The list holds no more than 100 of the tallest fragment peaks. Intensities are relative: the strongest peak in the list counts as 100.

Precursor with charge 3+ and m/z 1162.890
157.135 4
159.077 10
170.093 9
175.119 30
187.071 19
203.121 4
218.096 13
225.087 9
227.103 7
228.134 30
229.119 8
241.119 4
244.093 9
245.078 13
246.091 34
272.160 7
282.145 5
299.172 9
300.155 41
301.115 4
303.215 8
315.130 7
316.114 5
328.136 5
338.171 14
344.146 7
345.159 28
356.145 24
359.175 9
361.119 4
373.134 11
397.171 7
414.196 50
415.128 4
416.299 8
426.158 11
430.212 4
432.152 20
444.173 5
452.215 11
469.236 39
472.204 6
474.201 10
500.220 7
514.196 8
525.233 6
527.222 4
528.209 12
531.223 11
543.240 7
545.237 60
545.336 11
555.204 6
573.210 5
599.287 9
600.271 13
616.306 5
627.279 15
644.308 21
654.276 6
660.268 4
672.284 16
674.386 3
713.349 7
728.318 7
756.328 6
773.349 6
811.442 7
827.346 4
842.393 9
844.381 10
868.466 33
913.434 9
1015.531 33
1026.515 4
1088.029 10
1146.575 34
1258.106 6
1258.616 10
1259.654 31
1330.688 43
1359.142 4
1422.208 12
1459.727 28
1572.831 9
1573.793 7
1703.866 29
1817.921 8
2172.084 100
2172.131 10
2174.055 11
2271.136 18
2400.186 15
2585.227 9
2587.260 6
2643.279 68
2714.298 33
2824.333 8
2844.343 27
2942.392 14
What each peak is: 159.077 a2; 175.119 y1; 187.071 b2; 218.096 int(NM-CO); 227.103 int(PE); 228.134 int(IN); 229.119 int(VE); 244.093 int(GAD); 245.078 int(DE); 246.091 int(NM); 272.160 a3; 282.145 b3-H2O; 299.172 int(AIN); 300.155 b3; 303.215 y2; 315.130 int(AGAD); 316.114 int(ADE); 344.146 int(DEV); 345.159 int(NMV); 356.145 int(PEE); 359.175 int(INM); 373.134 int(GADE); 397.171 b4-NH3; 414.196 b4; 416.299 y3; 430.212 int(AINM); 474.201 int(NMVE); 527.222 b5-H2O; 528.209 b5-NH3; 545.237 b5; 545.336 y4; 600.271 int(PEEIM); 627.279 b6-NH3; 644.308 b6; 674.386 y5; 713.349 int(PEEIML); 756.328 b7-NH3; 773.349 b7; 811.442 y6; 827.346 b8-NH3; 844.381 b8; 868.466 y7; 1015.531 y8; 1146.575 y9; 1258.106 y21++; 1258.616 y21++ M+1; 1259.654 y10; 1330.688 y11; 1422.208 y25++; 1459.727 y12; 1572.831 y13; 1703.866 y14; 2172.084 y18; 2271.136 y19; 2400.186 y20; 2643.279 y23; 2714.298 y24; 2942.392 y26
Interpretation: DAINMVEAGADEVPEEIMLEAIMFGHEEIKR (0.99)
Chemical formula: C150H240N38O51S3
Calculated monoisotopic mass: 3485.6517 Da
Explained intensity: 75%
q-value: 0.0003
Source protein: Polyribonucleotide nucleotidyltransferase (pnp, P50849)
Position in protein: 184-214
Order not fixed by the main ion series: D1-A2, G9-A10, P14-I17

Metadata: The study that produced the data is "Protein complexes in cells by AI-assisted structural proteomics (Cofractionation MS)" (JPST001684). Origin (species): Bacillus subtilis subsp. subtilis str. 168. Sample conditions: strain: 168. Protease used: trypsin. The mass spectrometer used for acquisition was Q Exactive.